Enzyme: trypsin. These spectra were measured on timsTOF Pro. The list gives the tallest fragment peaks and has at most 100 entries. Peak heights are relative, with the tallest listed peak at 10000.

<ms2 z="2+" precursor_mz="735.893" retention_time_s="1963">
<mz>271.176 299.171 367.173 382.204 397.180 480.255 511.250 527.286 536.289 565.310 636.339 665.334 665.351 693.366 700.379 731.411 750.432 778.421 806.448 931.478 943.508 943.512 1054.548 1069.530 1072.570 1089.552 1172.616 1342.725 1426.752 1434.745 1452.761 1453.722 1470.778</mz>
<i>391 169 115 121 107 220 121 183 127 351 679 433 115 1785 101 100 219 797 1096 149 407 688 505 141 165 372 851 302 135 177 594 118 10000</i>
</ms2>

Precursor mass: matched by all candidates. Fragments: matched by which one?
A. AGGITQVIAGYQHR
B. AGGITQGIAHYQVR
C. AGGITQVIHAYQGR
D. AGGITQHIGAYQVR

D, AGGITQHIGAYQVR. Count of matched b and y ions: 6 for A, 8 for B, 6 for C and 13 for D.

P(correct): 0.99
Peak assignments:
- a4, 271.176
- b4, 299.171
- internal TQH, 367.173
- b5-H2O, 382.204
- internal ITQH, 480.255
- b6-NH3, 511.250
- y9^2, 536.289
- y4, 565.310
- y5, 636.339
- b7, 665.334
- y6, 693.366
- y13^2, 700.379
- b8, 778.421
- y7, 806.448
- y8, 943.512
- y9-NH3, 1054.548
- b11, 1069.530
- y10, 1172.616
- y12, 1342.725
- parent, 1470.778